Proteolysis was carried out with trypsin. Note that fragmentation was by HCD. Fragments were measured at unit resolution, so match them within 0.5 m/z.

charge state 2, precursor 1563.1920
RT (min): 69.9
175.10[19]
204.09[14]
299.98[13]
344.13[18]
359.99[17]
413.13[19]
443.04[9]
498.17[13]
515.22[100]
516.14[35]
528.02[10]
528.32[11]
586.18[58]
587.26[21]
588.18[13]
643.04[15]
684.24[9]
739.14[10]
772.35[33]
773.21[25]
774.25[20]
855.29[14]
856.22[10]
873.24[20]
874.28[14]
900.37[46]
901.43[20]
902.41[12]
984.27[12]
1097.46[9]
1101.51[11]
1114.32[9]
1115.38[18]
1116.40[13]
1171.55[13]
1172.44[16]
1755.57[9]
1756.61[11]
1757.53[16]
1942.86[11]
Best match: C[Pyro-carbamidomethyl]GVLDDETQLAGGAGPEGEDATVQWAPQDR, 40%
Neutral mass: 3124.369 Da
Interpreted peaks:
  175.10 y1+
  299.98 b3+
  413.13 b4+
  498.17 y4-NH3+
  515.22 y4+
  516.14 y4+ M+1
  528.32 b5+
  586.18 y5+
  587.26 y5+ M+1
  643.04 b6+
  772.35 y6+
  855.29 b8-H2O+
  873.24 b8+
  874.28 b8+ M+1
  900.37 y7+
  901.43 y7+ M+1
  984.27 b9-NH3+
  1097.46 b10-NH3+
  1114.32 b10+
  1171.55 y10+